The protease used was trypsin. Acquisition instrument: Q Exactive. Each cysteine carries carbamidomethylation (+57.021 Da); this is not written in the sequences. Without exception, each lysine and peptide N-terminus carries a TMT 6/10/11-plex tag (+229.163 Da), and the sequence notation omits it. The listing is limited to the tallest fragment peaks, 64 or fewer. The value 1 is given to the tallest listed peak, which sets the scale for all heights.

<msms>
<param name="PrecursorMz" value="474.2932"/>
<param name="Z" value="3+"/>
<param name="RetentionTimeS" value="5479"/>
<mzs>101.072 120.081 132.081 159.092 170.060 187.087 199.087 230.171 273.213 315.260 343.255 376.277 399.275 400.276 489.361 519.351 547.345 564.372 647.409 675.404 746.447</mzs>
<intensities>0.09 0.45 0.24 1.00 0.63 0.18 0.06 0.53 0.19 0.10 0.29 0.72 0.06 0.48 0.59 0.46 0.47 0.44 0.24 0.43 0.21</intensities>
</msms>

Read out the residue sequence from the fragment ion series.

The precursor m/z of 474.2932 at charge 3+ translates to a neutral mass of 1419.858 Da.

Here is the b series, read from the N-terminus and starting from a proton (1.007):
b1 343.255: +342.248 = L/I with the terminal +229.16
b2 400.276: +57.021 = G
b3 547.345: +147.069 = F
b4 675.404: +128.059 = Q
b5 746.447: +71.043 = A
Interval from the last b ion to the full peptide (MH+ less H2O): 656.41 = residues not identified by this step

These singly charged ions give only part of the sequence: LGFQA[gap 656.41]. L is written for L/I.

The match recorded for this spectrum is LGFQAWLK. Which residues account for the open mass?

656.41: WLK(+229.16), 656.421 by calculation
Total: 1419.864 Da calculated, 1419.858 Da from the precursor.

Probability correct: 99%
Annotated peaks:
mz,ion
376.28,y1
489.36,y2
343.26,b1
400.28,b2
547.35,b3
675.40,b4
746.45,b5
315.26,a1
519.35,a3
647.41,a4
101.07,immonium Q
120.08,immonium F
159.09,immonium W
230.17,tag ion